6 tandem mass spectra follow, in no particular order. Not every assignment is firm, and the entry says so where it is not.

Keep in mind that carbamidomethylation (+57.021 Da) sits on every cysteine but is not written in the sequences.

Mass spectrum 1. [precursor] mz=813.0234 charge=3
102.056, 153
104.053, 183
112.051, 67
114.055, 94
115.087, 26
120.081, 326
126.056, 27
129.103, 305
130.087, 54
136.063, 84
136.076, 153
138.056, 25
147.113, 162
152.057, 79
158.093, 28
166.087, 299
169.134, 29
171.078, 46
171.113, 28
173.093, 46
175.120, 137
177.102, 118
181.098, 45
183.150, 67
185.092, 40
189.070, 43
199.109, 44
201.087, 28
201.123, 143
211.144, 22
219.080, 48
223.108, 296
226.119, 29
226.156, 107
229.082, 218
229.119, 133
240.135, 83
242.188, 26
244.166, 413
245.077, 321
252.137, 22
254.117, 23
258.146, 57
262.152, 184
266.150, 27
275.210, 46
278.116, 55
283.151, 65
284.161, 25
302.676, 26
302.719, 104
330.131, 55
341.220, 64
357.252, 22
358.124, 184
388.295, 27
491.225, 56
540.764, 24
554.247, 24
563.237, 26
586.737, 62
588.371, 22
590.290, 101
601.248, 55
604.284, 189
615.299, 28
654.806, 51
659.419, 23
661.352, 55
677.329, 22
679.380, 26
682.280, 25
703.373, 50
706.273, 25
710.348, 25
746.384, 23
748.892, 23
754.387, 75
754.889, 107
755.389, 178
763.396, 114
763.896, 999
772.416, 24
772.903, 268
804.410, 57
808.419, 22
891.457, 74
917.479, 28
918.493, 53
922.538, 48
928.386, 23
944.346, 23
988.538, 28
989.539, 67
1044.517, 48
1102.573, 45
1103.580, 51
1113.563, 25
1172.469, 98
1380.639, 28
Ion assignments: y1 175.120, y2 262.152, y4 491.225, y5 590.290, y6 703.373, y7 804.410, y8 891.457, b2 201.087, y1-NH3 158.093, b8-H3PO4 808.419, a1 102.056, a2 173.093
Matches:
1) EATQS(ph)PVLT(ph)PSSSTSTLVNDSR, 0.40
2) EATQS(ph)PVLTPSSS(ph)TSTLVNDSR, 0.10
3) EAT(ph)QSPVLT(ph)PSSSTSTLVNDSR, 0.05
4) EATQS(ph)PVLTPSS(ph)STSTLVNDSR, 0.05
5) anything else, 0.40
The fragments leave the site open.

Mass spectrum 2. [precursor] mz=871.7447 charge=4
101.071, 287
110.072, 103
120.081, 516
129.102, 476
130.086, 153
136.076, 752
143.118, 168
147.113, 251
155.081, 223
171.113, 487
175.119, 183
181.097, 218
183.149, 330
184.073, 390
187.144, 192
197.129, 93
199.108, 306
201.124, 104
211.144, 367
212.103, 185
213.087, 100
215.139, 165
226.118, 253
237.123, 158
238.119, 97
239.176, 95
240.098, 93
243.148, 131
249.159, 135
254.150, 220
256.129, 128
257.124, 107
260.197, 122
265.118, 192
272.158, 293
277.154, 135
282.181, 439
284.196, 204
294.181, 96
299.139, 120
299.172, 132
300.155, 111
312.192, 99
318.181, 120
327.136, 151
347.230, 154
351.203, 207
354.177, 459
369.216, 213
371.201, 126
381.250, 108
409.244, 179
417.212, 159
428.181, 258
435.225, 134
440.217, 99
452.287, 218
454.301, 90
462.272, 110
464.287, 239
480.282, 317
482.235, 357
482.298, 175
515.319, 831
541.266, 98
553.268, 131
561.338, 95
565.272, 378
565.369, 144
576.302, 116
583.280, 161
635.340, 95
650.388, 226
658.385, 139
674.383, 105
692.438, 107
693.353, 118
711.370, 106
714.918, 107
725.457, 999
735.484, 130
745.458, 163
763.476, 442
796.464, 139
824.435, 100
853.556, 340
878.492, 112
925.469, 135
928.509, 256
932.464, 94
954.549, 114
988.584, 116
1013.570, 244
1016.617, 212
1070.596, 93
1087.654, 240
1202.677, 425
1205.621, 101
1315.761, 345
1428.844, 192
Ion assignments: y1 147.113, y2 260.197, y3 347.230, y5 515.319, y7 725.457, y8 853.556, y9 1016.617, y10 1087.654, y11 1202.677, y12 1315.761, y12++ 658.385, y13 1428.844, y14++ 796.464, y16++ 928.509, y18++ 1013.570, b2 171.113, b3 284.196, b4 381.250, b5 482.298, b7 692.438, b8 763.476, b11 988.584, y1-H2O 129.102, y1-NH3 130.086, y4-NH3++ 201.124, y5-H2O++ 249.159, b5-H2O 464.287, b6-H2O 561.338, b8-H2O 745.458, a2 143.118, a5 454.301, int APG 226.118, int PAS-H2O 238.119, int PAS 256.129, int GAQ 257.124, int PLA 282.181, int LPT-H2O 294.181, int LDA 300.155, int LPT 312.192, int PGAQ 354.177, int GLPT 369.216, int LPTP 409.244, int TYY 428.181, int GITY 435.225, int YYL 440.217, int PTPLA 480.282, int PGAQQ 482.235, int ITYY 541.266, int PGAQQT 583.280, immonium Q 101.071, immonium Y 136.076
Matches:
1) IGLPTPLAPGAQQTLGITYYLLDAYKPLPASIK, 0.99
Elemental formula: C165H263N37O45
Theoretical neutral mass: 3482.9429 Da
Matched intensity: 60%
Order not fixed by the main ion series: I1-G2, P6-L7, P9-A11, Q12-L15, G16-I17, T18-Y19, P27-L28, P29-A30

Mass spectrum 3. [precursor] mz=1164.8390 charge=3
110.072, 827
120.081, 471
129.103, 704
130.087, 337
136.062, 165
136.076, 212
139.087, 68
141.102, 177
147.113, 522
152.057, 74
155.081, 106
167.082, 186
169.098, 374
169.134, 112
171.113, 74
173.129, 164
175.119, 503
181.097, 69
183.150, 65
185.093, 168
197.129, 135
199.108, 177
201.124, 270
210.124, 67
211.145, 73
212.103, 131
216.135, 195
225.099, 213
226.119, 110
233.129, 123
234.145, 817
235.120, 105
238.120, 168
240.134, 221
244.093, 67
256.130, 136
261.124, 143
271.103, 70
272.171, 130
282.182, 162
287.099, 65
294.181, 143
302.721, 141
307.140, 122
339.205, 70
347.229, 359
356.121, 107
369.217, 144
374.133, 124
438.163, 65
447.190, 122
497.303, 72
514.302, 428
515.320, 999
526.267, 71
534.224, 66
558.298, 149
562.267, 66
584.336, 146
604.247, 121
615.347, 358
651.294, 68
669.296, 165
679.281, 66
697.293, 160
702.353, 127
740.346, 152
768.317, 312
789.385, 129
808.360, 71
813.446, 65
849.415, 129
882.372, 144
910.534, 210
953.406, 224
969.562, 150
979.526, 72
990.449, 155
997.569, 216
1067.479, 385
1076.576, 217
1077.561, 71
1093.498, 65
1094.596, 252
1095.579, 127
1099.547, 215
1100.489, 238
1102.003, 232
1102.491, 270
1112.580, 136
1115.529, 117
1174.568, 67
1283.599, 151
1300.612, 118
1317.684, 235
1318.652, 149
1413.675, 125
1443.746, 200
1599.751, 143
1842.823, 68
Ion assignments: y1 147.113, y2 234.145, y3 347.229, y5 515.320, b3 287.099, b4 374.133, b7 697.293, b8 768.317, b9 882.372, b10 953.406, b11 1100.489, b13 1300.612, b14 1413.675, b16 1599.751, b19 1842.823, b20++ 990.449, b22++ 1067.479, y1-H2O 129.103, y1-NH3 130.087, y2-H2O 216.135, y4-NH3++ 201.124, y5-H2O 497.303, y6-H3PO4 584.336, y9-H3PO4 813.446, y12-H3PO4 1094.596, y12-H2O 1174.568, b4-H2O 356.121, b7-H2O 679.281, b23-H3PO4++ 1102.003, a7 669.296, int PA-CO 141.102, int PG 155.081, int PS-H2O 167.082, int PA 169.098, int PS 185.093, int SH 225.099, int HP 235.120, int PSA-H2O 238.120, int DAG 244.093, int PSA 256.130, int PAL 282.182, immonium H 110.072, immonium F 120.081
Matches:
1) GNDSVSHANAFSLLADAGDHPGS(ph)PPSASAS(ph)PALSK, 0.90
2) GNDSVSHANAFSLLADAGDHPGS(ph)PPSAS(ph)ASPALSK, 0.05
The fragments leave the site open.
Elemental formula: C141H220N42O58P2
Theoretical neutral mass: 3491.5032 Da
Matched intensity: 57%
Order not fixed by the main ion series: G1-D3, V5-H7, S12-L13, A15-D16, A17-D19, P21-G22, S23-S30, P31-A32

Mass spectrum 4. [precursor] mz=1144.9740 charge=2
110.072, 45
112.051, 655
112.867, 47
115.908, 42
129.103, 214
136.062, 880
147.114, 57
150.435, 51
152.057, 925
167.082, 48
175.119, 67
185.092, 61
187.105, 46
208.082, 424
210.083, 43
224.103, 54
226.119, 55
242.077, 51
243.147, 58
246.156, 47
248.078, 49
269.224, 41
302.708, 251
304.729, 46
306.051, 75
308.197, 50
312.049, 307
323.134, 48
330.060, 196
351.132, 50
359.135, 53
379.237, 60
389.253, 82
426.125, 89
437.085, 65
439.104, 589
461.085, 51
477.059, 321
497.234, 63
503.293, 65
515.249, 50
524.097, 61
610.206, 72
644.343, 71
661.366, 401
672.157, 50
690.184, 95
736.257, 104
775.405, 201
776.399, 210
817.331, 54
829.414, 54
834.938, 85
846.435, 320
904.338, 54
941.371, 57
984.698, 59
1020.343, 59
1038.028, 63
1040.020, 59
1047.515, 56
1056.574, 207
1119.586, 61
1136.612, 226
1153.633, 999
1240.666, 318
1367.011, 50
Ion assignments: y1 147.114, y3 389.253, y4 503.293, y6 661.366, y7 775.405, y8 846.435, y10 1056.574, y11 1153.633, y12 1240.666, y1-H2O 129.103, y6-NH3 644.343, y8-NH3 829.414, y11-NH3 1136.612, b3-H3PO4 242.077, b5-H3PO4 524.097, int PPI 308.197, int PPIA 379.237, int PSGSVS 515.249
Matches:
1) DGS(ph)DS(ph)PSGSVSPPIANGTNNKK, 0.45
2) DGS(ph)DSPSGS(ph)VSPPIANGTNNKK, 0.15
3) DGSDS(ph)PSGS(ph)VSPPIANGTNNKK, 0.15
4) DGS(ph)DSPS(ph)GSVSPPIANGTNNKK, 0.10
The fragments leave the site open.

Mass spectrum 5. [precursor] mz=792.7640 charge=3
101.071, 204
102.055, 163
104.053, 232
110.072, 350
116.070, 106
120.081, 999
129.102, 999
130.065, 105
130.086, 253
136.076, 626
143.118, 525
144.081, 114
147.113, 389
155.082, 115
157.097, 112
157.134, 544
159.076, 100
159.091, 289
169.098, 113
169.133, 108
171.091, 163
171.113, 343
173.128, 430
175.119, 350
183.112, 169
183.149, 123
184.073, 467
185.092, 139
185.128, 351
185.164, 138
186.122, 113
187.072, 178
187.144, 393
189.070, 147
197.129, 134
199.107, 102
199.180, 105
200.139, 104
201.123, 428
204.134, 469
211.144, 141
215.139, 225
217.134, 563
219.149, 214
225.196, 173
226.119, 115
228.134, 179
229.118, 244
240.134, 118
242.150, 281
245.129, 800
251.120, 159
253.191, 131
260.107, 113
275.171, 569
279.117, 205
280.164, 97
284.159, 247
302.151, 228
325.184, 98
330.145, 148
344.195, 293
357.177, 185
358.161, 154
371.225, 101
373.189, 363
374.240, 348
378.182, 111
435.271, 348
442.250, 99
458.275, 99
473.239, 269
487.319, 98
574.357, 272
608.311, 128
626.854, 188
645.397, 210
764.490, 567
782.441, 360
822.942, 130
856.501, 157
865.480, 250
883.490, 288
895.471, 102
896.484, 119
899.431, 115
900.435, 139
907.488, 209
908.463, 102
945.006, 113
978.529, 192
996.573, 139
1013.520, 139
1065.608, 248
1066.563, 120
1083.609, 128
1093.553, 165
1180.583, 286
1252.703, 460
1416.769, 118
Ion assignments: y1 147.113, y2 204.134, y3 275.171, y4 374.240, y5 487.319, y6 574.357, y7 645.397, y9 907.488, y10 978.529, y11 1093.553, y12 1180.583, b2 171.113, b3 228.134, b4 357.177, b8 782.441, b9 883.490, b9++ 442.250, b10 996.573, b11 1083.609, y1-H2O 129.102, y1-NH3 130.086, y2-H2O 186.122, b9-H2O 865.480, a2 143.118, a3 200.139, immonium E 102.055, immonium F 120.081
Matches:
1) GLGEKPTVTLSLSDADFASLVAGK, 0.99
Elemental formula: C105H174N26O36
Theoretical neutral mass: 2375.2584 Da
Matched intensity: 34%
Order not fixed by the main ion series: G1-L2, K5-V8, D16-F17

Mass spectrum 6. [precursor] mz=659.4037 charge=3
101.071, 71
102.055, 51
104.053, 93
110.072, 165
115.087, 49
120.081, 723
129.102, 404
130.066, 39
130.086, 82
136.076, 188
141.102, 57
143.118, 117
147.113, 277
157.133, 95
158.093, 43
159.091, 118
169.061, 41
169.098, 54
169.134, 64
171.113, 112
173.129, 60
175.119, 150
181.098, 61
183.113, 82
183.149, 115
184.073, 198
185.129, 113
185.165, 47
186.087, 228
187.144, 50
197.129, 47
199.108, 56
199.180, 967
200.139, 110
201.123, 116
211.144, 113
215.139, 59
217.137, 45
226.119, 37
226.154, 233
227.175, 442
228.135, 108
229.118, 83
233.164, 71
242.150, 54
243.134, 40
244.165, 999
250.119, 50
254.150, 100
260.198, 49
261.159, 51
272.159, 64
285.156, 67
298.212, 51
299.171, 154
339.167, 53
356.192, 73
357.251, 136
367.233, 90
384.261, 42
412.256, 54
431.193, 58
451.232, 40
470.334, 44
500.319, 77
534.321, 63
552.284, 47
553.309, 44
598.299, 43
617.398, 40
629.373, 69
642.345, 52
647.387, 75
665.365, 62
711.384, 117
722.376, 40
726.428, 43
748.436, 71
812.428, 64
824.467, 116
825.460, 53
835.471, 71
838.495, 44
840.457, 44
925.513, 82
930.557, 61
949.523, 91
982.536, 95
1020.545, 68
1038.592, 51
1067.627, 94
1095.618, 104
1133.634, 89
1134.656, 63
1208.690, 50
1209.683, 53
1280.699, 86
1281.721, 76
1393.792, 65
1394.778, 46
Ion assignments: y1 147.113, y2 244.165, y3 357.251, y4 470.334, y5 617.398, y8 930.557, y9 1067.627, y9++ 534.321, y13++ 726.428, b2 227.175, b3 298.212, b4 412.256, y1-H2O 129.102, y1-NH3 130.086, y2-H2O 226.154, a2 199.180, a4 384.261, int GIT-H2O 254.150, int GIT 272.159, int NIG 285.156, int LAN 299.171, int ANIG 356.192, int LHEA 451.232, immonium E 102.055, immonium H 110.072, immonium F 120.081
Matches:
1) ILANIGITLHEALFLLPK, 0.99
Elemental formula: C95H158N22O23
Theoretical neutral mass: 1975.1870 Da
Matched intensity: 49%
Order not fixed by the main ion series: G6-L9, E11-L13

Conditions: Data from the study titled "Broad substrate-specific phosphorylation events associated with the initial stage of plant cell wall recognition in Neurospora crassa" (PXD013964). The specimen is from Neurospora crassa. Protease used: trypsin. MS used: Q Exactive.